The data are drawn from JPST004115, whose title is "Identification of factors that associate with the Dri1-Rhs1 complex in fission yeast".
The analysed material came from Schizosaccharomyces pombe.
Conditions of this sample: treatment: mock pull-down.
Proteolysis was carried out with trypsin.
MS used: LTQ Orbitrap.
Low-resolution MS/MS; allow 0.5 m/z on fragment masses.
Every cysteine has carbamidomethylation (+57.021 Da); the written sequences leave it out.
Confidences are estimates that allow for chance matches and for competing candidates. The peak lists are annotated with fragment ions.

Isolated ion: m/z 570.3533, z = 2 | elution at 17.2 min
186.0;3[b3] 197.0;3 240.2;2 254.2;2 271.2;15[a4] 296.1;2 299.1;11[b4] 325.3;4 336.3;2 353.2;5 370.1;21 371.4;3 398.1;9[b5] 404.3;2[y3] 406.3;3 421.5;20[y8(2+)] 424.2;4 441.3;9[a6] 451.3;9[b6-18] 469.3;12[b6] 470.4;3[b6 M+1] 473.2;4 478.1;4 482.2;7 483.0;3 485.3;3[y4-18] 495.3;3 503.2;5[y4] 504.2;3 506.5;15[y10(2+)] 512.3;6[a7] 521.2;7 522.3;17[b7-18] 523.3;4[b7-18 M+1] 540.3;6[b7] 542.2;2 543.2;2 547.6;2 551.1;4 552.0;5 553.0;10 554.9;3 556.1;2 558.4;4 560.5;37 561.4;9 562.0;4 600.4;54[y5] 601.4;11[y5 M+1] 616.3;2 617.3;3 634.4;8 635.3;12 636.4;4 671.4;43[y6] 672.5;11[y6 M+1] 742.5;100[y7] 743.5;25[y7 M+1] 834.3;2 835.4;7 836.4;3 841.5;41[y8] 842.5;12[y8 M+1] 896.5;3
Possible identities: {"GAGLVAAPVTKR": 0.99}
Modifications: none
Elemental formula: C50H90N16O14
Explained intensity: 68%
Cleavages seen: 8 of 11
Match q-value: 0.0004
Measured neutral mass: 1138.692 Da
Residues the ladder does not order: G1-A2, T10-R12